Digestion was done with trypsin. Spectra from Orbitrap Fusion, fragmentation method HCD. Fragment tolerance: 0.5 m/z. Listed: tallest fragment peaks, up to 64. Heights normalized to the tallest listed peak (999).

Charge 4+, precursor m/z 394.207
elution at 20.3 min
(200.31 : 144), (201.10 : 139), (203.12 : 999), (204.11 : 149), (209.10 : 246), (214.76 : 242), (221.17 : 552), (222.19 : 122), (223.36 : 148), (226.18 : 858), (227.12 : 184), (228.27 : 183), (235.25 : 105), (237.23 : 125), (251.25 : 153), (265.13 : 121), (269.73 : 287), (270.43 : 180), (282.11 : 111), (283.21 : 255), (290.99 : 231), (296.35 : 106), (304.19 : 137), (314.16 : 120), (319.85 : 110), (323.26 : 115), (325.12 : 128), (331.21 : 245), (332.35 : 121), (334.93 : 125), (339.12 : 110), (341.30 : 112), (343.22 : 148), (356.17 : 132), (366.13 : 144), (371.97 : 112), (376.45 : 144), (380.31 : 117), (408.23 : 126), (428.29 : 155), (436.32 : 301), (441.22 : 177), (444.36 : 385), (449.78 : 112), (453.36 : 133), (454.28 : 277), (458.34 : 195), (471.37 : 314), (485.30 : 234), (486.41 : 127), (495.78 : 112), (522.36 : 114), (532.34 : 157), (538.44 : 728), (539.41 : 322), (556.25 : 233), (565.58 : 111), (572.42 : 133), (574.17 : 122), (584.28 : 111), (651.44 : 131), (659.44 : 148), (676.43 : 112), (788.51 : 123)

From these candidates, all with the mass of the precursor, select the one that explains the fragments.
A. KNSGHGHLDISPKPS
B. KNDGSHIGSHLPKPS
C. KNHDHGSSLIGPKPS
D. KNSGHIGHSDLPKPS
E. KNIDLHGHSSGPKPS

The peptide is KNIDLHGHSSGPKPS (E).

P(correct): 99%
Fragment matches: y2 at 203.12; b2-NH3 at 226.18; y3-NH3 at 314.16; y3 at 331.21; b3 at 356.17; y4 at 428.29; b4-NH3 at 454.28; b8^2 at 458.34; b4 at 471.37; y5 at 485.30; y10^2 at 495.78; y6 at 572.42; b5 at 584.28; y7 at 659.44